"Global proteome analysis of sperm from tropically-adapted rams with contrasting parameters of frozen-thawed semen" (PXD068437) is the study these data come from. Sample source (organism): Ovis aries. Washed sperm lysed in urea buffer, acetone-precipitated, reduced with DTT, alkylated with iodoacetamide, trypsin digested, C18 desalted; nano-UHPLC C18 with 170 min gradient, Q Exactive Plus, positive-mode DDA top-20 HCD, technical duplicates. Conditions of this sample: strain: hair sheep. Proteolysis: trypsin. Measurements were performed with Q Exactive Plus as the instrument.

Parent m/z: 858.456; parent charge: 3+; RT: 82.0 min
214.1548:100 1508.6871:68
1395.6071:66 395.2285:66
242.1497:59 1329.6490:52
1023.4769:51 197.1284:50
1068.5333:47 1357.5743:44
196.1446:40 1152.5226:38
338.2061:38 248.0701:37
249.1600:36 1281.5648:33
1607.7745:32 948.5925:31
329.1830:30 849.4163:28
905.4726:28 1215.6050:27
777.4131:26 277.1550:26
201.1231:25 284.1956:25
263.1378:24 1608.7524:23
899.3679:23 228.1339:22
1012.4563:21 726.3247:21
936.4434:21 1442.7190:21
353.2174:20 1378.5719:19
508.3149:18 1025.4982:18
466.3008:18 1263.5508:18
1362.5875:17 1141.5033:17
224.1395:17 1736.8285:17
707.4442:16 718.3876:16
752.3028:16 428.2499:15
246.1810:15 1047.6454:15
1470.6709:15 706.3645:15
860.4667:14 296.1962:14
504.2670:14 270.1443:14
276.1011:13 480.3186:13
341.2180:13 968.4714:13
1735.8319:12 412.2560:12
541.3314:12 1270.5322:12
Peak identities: 341.2180 [y3+] | 412.2560 [y4+] | 1736.8285 [b16+] | 395.2285 [y4-NH3+] | 508.3149 [y5-NH3+] | 197.1284 [b2-H2O+] | 296.1962 [b3-H2O+]
What it could be:
  TIVYDLDTSGGLMEQIQALLAPPK (0.60)
  VTVTGTRNTFVPDTPGRHFLAMR (0.10)
More than one sequence is compatible with the scan.
Precursor neutral mass: 2572.346 Da